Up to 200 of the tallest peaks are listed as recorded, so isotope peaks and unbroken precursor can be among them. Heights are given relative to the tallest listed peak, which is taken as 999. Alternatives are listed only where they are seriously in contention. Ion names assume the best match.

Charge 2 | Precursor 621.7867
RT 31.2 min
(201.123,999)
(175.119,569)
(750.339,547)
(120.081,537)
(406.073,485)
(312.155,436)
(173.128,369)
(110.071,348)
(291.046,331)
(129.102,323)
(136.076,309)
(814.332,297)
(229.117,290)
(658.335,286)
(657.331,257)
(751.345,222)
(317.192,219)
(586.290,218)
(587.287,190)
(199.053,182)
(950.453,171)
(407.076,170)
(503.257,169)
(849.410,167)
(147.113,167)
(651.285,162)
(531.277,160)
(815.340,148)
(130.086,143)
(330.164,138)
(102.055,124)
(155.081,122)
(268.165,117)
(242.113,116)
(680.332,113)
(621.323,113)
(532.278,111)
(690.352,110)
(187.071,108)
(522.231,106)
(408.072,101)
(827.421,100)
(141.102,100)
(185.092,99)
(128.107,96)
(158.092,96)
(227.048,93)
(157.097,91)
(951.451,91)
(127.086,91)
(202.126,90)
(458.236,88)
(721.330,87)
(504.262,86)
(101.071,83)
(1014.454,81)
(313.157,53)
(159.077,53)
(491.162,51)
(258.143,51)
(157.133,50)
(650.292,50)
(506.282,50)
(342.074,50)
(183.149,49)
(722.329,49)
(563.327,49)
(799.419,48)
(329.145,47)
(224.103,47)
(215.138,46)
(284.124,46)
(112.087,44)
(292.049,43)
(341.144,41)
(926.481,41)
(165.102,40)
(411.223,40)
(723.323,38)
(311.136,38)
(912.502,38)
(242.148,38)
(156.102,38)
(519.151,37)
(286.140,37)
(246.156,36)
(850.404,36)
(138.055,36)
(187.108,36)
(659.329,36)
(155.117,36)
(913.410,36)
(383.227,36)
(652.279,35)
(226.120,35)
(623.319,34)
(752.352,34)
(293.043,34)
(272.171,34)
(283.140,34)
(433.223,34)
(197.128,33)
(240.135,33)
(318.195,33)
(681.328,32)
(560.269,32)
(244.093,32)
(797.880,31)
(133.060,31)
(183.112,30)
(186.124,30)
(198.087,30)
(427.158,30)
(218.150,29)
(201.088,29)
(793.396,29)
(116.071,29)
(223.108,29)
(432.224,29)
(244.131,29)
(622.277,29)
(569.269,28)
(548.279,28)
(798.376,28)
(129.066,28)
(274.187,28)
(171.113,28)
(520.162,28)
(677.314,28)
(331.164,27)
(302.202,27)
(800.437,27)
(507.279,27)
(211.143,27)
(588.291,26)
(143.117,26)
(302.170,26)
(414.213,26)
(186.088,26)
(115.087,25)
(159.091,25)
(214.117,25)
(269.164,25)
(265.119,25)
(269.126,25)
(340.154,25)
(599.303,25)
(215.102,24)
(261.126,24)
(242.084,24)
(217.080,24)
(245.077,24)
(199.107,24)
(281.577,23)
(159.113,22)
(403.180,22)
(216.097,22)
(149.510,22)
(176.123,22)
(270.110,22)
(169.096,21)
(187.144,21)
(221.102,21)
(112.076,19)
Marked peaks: 175.12 = y(1) +R, 246.16 = y(2) +A, 522.23 = y(4) +EM[Oxidation], 651.29 = y(5) +E, 814.33 = y(6) +Y, 913.41 = y(7) +V, 1014.45 = y(8) +T, 229.12 = b(2) +DI, 330.16 = b(3) +T, 721.33 = b(6) +VYE, 158.09 = y(1)-NH3, 458.24 = y(4)-CH4SO, 750.34 = y(6)-CH4SO, 849.41 = y(7)-CH4SO, 950.45 = y(8)-CH4SO, 312.16 = b(3)-H2O, 411.22 = b(4)-H2O, 201.12 = a(2), 302.17 = a(3), 102.06 = immonium E, 112.09 = immonium R-NH3, 136.08 = immonium Y, 176.12 = y(1) isotope, 202.13 = a(2) isotope, 313.16 = b(3)-H2O isotope, 331.16 = b(3) isotope, 722.33 = b(6) isotope, 751.35 = y(6)-CH4SO isotope, 752.35 = y(6)-CH4SO 2nd isotope, 815.34 = y(6) isotope, 951.45 = y(8)-CH4SO isotope
Candidates, best first: {"DITVYEEM[Oxidation]AR": "99%"}
PTMs: oxidation on M8
Chemical formula: C52H83N13O20S
Monoisotopic mass: 1241.5598 Da
Protein match: Uncharacterized protein (PTTT1_LOCUS31259, A0A8J9SQ49)
Position in protein: 186-195
Stretches of unproven order: D1-I2, E7-M8

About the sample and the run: The sample analysed here came from Phaeodactylum tricornutum. Recorded for this sample: strain: Pt1 CCMP2561; material: cells; time: 7 days. Enzyme: trypsin. MS instrument: Q Exactive HF | fragmentation: HCD.